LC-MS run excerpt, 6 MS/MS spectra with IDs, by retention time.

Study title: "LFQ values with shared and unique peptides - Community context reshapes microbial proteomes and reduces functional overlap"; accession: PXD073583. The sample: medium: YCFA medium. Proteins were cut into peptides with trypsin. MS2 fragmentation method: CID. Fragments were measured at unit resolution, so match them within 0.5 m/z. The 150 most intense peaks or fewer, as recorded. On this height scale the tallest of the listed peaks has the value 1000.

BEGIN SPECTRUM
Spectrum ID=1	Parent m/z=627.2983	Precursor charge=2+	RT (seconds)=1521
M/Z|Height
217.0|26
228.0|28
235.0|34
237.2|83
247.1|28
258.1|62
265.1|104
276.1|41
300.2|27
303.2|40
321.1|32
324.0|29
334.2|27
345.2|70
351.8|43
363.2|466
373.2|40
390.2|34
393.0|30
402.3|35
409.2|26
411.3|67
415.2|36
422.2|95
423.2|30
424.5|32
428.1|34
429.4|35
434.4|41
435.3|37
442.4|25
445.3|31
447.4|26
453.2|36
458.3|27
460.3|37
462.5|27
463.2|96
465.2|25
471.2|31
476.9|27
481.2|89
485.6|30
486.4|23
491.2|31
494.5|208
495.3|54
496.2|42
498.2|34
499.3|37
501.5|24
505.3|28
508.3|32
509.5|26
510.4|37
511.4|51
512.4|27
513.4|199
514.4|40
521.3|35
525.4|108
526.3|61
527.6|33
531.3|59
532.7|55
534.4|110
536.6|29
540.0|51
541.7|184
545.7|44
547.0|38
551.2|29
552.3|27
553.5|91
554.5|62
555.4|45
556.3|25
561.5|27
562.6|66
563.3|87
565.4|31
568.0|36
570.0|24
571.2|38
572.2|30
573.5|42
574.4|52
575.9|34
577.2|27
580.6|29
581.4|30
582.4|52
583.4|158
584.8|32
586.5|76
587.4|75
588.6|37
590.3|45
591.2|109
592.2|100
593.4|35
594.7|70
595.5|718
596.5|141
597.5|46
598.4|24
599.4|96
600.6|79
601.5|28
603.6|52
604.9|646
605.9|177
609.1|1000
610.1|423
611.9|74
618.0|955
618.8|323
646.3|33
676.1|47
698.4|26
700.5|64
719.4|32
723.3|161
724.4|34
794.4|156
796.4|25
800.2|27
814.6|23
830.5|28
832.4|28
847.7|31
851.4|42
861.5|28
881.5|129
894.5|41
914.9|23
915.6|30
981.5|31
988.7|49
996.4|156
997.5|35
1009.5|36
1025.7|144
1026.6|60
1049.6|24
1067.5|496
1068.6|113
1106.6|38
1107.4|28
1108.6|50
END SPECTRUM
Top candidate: SVADSADSVTSSK, probability 0.99
Modifications: none; Elemental formula: C49H84N14O24; Precursor error: +3.0 ppm; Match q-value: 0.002; From protein: Multidrug resistance efflux pump (SAMN02745229_00977, A0A1M5WAN8); Order not shown by the fragments: S1-V2, T10-K13
Annotated peaks: 618.0: parent-18^2 | 1067.5: y11 | 723.3: y7 | 794.4: y8 | 996.4: y10 | 881.5: y9 | 1068.6: y11 13C | 534.4: y11^2 | 525.4: y11-18^2 | 422.2: y4 | 345.2: a4 | 258.1: b3 | 531.3: b6 | 373.2: b4 | 460.3: b5 | 997.5: y10 13C | 521.3: y5 | 724.4: y7 13C | 646.3: b7 | 423.2: y4 13C | 832.4: b9

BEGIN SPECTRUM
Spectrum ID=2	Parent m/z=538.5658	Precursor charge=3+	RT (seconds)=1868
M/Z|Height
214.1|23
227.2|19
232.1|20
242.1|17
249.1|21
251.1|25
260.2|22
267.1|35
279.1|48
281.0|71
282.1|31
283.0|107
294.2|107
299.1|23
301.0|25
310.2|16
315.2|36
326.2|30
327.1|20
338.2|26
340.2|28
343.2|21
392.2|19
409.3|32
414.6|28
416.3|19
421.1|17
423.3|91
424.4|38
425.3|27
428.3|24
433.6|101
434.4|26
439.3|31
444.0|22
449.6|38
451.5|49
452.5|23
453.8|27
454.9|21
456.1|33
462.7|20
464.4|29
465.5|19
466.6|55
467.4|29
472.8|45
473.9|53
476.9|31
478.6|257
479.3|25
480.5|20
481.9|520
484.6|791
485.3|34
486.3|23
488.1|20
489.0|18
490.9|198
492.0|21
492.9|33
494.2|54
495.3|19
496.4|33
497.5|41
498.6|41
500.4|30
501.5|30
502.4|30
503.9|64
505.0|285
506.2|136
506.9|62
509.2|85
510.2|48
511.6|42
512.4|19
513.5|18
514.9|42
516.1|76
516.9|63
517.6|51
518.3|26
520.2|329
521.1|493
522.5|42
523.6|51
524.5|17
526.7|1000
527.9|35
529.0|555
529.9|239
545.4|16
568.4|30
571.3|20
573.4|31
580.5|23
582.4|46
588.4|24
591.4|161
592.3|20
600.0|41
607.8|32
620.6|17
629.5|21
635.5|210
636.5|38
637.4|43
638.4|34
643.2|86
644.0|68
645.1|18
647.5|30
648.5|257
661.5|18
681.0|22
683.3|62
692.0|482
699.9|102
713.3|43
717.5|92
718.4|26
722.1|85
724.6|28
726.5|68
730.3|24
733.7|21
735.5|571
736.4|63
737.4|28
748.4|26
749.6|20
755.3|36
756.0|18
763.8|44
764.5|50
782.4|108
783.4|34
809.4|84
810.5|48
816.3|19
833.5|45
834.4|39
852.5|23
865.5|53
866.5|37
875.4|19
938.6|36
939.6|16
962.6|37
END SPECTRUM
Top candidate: SGSSNEADYDHIYR, probability 0.99
Modifications: none; Elemental formula: C67H96N20O27; Precursor error: +0.1 ppm; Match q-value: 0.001; From protein: ABC-type glycerol-3-phosphate transport system, substrate-binding protein (SAMN02745229_00490, A0A1M5T5D0); Order not shown by the fragments: S1-G2, A7-D8, Y9-D10, H11-I12, Y13-R14
Annotated peaks: 526.7: y8^2 | 735.5: y12^2 | 692.0: y11^2 | 648.5: y10^2 | 490.9: y12^3 | 591.4: y9^2 | 433.6: y6^2 | 338.2: y2 | 588.4: y4

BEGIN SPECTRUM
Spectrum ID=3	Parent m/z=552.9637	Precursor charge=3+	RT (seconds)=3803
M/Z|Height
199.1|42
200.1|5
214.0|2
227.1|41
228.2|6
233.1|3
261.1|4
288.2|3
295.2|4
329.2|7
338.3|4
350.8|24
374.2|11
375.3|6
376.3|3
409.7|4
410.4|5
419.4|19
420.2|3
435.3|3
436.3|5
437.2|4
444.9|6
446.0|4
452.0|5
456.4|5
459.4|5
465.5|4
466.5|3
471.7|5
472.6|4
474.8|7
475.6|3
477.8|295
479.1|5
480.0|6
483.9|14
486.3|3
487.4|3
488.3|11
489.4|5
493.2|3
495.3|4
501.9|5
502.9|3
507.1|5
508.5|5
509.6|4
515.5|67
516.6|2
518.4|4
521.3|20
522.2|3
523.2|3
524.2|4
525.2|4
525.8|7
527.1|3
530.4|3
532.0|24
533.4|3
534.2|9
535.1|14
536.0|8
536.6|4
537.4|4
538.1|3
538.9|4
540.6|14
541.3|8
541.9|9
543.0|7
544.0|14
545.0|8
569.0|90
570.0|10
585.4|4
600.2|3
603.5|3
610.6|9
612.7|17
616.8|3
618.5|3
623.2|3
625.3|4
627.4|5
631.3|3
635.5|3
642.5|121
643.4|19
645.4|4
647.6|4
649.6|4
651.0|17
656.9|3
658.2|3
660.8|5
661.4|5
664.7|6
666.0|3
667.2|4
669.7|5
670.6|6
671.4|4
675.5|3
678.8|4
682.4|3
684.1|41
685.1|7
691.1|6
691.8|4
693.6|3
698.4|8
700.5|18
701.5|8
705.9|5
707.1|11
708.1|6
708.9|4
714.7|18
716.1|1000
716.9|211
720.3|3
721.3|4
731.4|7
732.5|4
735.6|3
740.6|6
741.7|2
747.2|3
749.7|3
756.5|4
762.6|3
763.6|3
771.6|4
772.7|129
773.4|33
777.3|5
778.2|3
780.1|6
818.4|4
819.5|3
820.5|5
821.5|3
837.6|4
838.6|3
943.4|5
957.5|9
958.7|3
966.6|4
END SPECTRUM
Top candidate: ILFM[Oxidation]GIEHPDISLR, probability 0.99
Modifications: oxidation on M4; Elemental formula: C75H121N19O21S; Precursor error: -0.7 ppm; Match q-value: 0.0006; From protein: Condensation domain-containing protein (SAMN02745229_02180, A0A1M5ZDZ8); Order not shown by the fragments: G5-H8, P9-R14
Annotated peaks: 716.1: y12^2 | 477.8: y12^3 | 772.7: y13^2 | 642.5: y11^2 | 569.0: y10^2 | 515.5: y13^3 | 199.1: a2 | 227.1: b2 | 350.8: y6^2

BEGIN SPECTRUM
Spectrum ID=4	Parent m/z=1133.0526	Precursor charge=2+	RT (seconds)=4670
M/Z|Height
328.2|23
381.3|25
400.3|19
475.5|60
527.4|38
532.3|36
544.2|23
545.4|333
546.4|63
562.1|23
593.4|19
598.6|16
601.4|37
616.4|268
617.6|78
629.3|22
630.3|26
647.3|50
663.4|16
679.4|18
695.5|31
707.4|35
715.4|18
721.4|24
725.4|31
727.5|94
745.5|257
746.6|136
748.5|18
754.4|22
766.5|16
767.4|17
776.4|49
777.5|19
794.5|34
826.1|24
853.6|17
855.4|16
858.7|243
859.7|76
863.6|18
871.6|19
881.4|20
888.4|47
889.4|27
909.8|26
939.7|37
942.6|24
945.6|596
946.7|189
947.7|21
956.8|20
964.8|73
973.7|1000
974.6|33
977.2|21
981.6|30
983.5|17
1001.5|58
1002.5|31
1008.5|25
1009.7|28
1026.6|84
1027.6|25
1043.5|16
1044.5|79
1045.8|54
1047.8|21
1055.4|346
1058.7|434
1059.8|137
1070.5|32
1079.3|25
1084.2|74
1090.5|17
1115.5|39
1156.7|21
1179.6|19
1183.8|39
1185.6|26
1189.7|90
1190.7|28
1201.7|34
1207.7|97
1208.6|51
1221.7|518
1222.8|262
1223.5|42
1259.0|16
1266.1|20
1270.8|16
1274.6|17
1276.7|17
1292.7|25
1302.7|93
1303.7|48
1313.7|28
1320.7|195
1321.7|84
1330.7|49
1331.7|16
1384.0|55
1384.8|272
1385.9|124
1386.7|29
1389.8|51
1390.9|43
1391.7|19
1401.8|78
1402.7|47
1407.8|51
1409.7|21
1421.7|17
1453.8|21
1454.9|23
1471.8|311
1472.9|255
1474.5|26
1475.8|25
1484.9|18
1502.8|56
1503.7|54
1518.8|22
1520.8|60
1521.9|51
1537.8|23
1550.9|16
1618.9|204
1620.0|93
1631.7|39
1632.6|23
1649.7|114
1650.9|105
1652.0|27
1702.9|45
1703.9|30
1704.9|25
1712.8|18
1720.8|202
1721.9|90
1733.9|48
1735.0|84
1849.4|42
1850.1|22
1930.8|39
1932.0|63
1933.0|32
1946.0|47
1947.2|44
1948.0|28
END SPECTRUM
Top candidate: VGYPDDFSYYLSLEAPITSK, probability 0.99
Modifications: none; Elemental formula: C106H153N21O34; Precursor error: +0.8 ppm; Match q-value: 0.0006; From protein: Putative endopeptidase (SAMN02745229_03745, A0A1M6EM26); Order not shown by the fragments: V1-G2, P4-D5, P16-K20
Annotated peaks: 973.7: y17^2 | 945.6: y9 | 1221.7: y11 | 1058.7: y10 | 1055.4: y18^2 | 545.4: y5 | 1471.8: y13 | 1384.8: y12 | 616.4: y6 | 1222.8: y11 13C | 745.5: y7 | 1472.9: y13 13C | 858.7: y8 or y15-18^2 | 1618.9: y14 | 1720.8: b15 | 1320.7: b11 | 946.7: y9 13C | 1059.8: y10 13C | 746.6: y7 13C | 1385.9: y12 13C | 1649.7: b14 | 1207.7: b10 | 727.5: y7-18 or y13-18^2 | 1620.0: y14 13C | 1302.7: b11-18 | 1721.9: b15 13C | 1189.7: b10-18 | 1321.7: b11 13C | 1026.6: b9-18 | 1044.5: b9 | 617.6: y6 13C | 546.4: y5 13C | 1520.8: b13 | 1502.8: b13-18 | 1503.7: b13-18 13C | 1521.9: b13 13C | 1407.8: b12 | 1208.6: b10 13C | 1389.8: b12-18 | 647.3: b6 | 776.4: b7-18 | 1733.9: y15 | 1303.7: b11-18 13C | 1946.0: y17 | 1702.9: b15-18 | 1947.2: y17 13C | 1390.9: b12-18 13C | 527.4: y5-18 | 532.3: b5 | 794.5: b7 | 1703.9: b15-18 13C | 1190.7: b10-18 13C | 1027.6: b9-18 13C | 629.3: b6-18 | 1453.8: y13-18 | 881.4: b8 | 777.5: b7-18 13C

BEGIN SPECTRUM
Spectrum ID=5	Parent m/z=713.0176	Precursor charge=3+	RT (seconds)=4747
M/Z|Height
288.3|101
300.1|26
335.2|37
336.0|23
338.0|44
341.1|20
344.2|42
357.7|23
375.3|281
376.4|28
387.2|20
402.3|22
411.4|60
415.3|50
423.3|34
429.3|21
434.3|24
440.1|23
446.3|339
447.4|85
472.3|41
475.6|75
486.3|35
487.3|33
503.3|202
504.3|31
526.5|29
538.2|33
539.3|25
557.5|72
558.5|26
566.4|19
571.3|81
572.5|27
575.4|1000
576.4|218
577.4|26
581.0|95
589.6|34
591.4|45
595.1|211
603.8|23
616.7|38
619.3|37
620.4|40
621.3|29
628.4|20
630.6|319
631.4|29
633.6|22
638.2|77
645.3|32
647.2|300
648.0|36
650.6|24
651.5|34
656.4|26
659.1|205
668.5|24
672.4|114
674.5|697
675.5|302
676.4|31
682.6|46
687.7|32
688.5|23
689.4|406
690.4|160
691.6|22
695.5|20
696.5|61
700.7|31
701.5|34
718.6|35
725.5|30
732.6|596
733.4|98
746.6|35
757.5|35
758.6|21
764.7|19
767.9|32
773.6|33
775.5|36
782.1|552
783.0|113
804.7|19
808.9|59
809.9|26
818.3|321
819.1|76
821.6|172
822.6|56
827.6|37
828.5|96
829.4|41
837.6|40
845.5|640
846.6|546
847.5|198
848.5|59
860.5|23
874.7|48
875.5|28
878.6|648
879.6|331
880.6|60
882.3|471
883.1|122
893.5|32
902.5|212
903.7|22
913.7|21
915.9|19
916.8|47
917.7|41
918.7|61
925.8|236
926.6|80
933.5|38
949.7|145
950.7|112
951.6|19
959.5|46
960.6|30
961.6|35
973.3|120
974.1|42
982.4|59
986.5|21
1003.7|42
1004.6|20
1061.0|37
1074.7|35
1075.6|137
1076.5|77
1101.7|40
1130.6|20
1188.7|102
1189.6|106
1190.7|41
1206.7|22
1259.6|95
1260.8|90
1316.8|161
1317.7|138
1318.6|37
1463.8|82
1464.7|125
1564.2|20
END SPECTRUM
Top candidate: YGNPAWGVDDLAGFVEASLR, probability 0.99
Modifications: none; Elemental formula: C97H141N25O30; Precursor error: +1.6 ppm; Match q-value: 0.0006; From protein: Multiple sugar transport system substrate-binding protein (SAMN02745229_01938, A0A1M5Z3V3); Order not shown by the fragments: Y1-N3, P4-A5, L19-R20
Annotated peaks: 575.4: y5 | 674.5: y6 | 878.6: y8 | 845.5: b8 | 732.6: b14^2 | 782.1: b15^2 | 882.3: b17^2 | 689.4: b6 | 446.3: y4 | 879.6: y8 13C | 818.3: y15^2 | 630.6: b12^2 | 675.5: y6 13C | 647.2: y12^2 | 375.3: y3 | 925.8: b18^2 | 576.4: y5 13C | 595.1: b11^2 | 659.1: b13^2 | 503.3: b5 | 821.6: y7 | 1316.8: b13 | 690.4: b6 13C | 949.7: y9 | 1317.7: b13 13C | 1075.6: b10 | 973.3: b19-18^2 | 672.4: b6-17 | 950.7: y9 13C | 1188.7: b11 | 288.3: y2 | 828.5: b8-17 | 1259.6: b12 | 1260.8: b12 13C | 447.4: y4 13C | 1463.8: b14 | 1076.5: b10 13C | 696.5: y13^2 | 822.6: y7 13C | 415.3: b4-17 | 829.4: b8-17 13C | 335.2: b3 | 504.3: b5 13C | 376.4: y3 13C | 860.5: y8-18 | 429.3: y4-17

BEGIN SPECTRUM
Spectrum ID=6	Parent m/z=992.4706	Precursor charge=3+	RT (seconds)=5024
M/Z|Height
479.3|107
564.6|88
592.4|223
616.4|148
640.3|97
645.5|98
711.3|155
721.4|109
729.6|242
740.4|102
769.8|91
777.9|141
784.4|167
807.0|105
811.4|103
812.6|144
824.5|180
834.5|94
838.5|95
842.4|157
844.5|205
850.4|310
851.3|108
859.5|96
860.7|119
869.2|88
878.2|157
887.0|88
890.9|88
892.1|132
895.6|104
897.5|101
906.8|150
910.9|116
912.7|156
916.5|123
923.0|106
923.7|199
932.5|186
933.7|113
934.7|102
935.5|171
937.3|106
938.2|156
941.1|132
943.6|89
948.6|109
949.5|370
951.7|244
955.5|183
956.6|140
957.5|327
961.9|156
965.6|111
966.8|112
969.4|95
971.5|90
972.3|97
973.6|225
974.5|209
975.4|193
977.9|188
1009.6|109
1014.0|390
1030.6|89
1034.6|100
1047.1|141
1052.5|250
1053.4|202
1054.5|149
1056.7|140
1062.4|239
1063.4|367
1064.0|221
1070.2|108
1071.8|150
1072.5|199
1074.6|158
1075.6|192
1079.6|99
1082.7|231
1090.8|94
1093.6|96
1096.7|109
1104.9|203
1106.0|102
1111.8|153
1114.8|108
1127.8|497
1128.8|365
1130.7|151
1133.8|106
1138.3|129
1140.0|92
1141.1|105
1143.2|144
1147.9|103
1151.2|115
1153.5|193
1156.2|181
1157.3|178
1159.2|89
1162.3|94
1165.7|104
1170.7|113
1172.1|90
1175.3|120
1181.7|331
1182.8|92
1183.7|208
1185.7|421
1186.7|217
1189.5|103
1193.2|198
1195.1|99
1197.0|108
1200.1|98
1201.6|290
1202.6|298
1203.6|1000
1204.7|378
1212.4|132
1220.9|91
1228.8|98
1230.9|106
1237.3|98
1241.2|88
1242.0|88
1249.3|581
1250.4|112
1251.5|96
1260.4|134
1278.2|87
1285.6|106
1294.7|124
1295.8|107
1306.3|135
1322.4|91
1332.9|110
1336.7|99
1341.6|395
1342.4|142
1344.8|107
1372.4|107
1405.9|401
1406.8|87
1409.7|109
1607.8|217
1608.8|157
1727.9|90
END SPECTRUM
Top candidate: MEELILDETEPQDALDALVEEINAQF, probability 0.99
Modifications: none; Elemental formula: C129H203N29O49S; Precursor error: -3.5 ppm; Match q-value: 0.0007; From protein: Multiple sugar transport system substrate-binding protein (SAMN02745229_01938, A0A1M5Z3V3); Order not shown by the fragments: M1-I5, P11-L15
Annotated peaks: 1203.6: b10 | 1249.3: b22^2 | 1127.8: b20^2 | 1185.7: b10-18 | 1405.9: b25^2 | 1341.6: b24^2 | 1014.0: b18^2 | 1204.7: b10 13C | 949.5: y8 | 1063.4: b19^2 | 957.5: b17^2 | 850.4: y7 | 729.6: b6 | 973.6: b8 | 592.4: y5 | 1186.7: b10-18 13C | 844.5: b7 | 1074.6: b9 | 616.4: b5 | 1306.3: b23^2 | 721.4: y6 | 851.3: y7 13C | 479.3: y4 | 1133.8: y10 | 1727.9: b15